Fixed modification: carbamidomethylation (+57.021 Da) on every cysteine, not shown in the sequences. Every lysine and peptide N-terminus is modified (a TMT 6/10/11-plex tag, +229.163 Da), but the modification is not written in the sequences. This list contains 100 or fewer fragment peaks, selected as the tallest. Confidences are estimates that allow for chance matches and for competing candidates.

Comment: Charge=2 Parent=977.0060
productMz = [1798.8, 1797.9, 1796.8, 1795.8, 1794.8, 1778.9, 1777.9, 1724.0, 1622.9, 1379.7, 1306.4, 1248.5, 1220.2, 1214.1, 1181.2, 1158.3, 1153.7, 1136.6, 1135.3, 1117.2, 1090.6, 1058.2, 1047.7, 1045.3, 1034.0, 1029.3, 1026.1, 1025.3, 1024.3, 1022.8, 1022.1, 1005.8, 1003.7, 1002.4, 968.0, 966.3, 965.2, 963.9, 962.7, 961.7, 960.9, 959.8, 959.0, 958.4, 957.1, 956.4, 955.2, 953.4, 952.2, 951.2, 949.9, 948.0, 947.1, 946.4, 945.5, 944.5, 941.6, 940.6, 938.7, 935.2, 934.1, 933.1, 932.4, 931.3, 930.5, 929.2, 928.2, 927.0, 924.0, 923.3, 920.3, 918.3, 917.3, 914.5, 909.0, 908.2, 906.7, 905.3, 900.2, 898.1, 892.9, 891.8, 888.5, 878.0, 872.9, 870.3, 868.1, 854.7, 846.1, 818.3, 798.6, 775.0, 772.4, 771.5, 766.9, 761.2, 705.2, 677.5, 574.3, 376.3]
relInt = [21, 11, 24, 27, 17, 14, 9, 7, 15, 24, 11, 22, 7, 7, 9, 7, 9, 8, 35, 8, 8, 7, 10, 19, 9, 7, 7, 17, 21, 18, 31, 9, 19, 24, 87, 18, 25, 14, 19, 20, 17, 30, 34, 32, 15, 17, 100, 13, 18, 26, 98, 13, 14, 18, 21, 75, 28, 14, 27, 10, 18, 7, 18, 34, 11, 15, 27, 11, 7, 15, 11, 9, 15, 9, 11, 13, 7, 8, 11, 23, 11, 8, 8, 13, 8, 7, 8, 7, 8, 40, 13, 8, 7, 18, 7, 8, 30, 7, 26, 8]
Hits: {"TNEMLLNFNNLSSAR": 0.99}
PTMs: only the fixed ones
Matched intensity: 23%
Cleavages seen: 8 of 14
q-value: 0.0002
Protein: KxDL motif-containing protein 1 (KXD1, Q9BQD3)
Observed mass: 1951.997 Da
Labelled peaks: 574.3 [b(3)+], 705.2 [b(4)+], 761.2 [y(7)+], 818.3 [b(5)+], 908.2 [y(8)+], 914.5 [b(6)-NH3+], 931.3 [b(6)+], 932.4 [b(6)+ isotope], 968.0 [prec-H2O++], 1022.1 [y(9)+], 1045.3 [b(7)+], 1135.3 [y(10)+], 1248.5 [y(11)+], 1306.4 [b(9)+], 1379.7 [y(12)+], 1778.9 [b(14)+]

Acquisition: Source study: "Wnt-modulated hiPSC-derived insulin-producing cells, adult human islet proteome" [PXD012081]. The sample derives from Homo sapiens. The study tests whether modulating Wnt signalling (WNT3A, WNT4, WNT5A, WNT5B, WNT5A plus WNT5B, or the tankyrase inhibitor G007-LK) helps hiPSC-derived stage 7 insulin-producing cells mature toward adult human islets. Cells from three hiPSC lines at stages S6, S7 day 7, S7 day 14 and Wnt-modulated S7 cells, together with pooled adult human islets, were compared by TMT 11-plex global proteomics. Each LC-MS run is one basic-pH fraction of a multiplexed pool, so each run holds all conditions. Conditions of this sample: run type: fraction series; material: hiPSC-derived pancreatic endocrine cells and adult pancreatic islets (mixed in TMT pool); extract: basic pH reversed-phase peptide fraction. Proteins were subjected to digestion with trypsin. Run on Orbitrap Fusion, fragmented with CID. Fragment m/z values are accurate only to about 0.5.